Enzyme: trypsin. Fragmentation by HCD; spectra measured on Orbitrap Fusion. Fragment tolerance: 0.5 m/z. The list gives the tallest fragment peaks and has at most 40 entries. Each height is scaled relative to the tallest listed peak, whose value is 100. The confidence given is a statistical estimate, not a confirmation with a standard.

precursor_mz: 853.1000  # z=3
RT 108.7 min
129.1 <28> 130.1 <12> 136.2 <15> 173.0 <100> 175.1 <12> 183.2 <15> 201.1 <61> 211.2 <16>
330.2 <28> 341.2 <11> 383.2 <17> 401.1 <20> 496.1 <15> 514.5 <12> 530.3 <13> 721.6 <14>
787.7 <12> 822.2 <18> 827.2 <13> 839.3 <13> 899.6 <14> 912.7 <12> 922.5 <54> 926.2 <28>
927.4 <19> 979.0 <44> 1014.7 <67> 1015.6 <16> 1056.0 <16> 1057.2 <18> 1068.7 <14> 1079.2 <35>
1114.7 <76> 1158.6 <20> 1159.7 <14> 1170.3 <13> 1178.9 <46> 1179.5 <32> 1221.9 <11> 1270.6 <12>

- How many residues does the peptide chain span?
  Length: 23 residues.

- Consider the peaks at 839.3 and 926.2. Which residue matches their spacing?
  Peak-to-peak difference 86.9; matches serine (S), residue mass 87.0.

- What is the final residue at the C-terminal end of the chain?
  R, that is, arginine.

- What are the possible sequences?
  SLEAEALAEDIEKTMSTALHELR
Confidence: very strong

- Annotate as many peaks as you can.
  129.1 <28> [unknown] 130.1 <12> [unknown] 136.2 <15> [unknown] 173.0 <100> [a2] 175.1 <12> [y1] 183.2 <15> [b2-H2O] 201.1 <61> [b2] 211.2 <16> [unknown]
330.2 <28> [b3] 341.2 <11> [unknown] 383.2 <17> [b4-H2O] 401.1 <20> [b4] 496.1 <15> [unknown] 514.5 <12> [unknown] 530.3 <13> [b5] 721.6 <14> [unknown]
787.7 <12> [unknown] 822.2 <18> [unknown] 827.2 <13> [unknown] 839.3 <13> [y7] 899.6 <14> [unknown] 912.7 <12> [unknown] 922.5 <54> [y16++] 926.2 <28> [y8]
927.4 <19> [unknown] 979.0 <44> [y17++] 1014.7 <67> [y18++] 1015.6 <16> [unknown] 1056.0 <16> [unknown] 1057.2 <18> [unknown] 1068.7 <14> [unknown] 1079.2 <35> [y19++]
1114.7 <76> [y20++] 1158.6 <20> [y10] 1159.7 <14> [y10 iso1] 1170.3 <13> [unknown] 1178.9 <46> [y21++] 1179.5 <32> [unknown] 1221.9 <11> [unknown] 1270.6 <12> [unknown]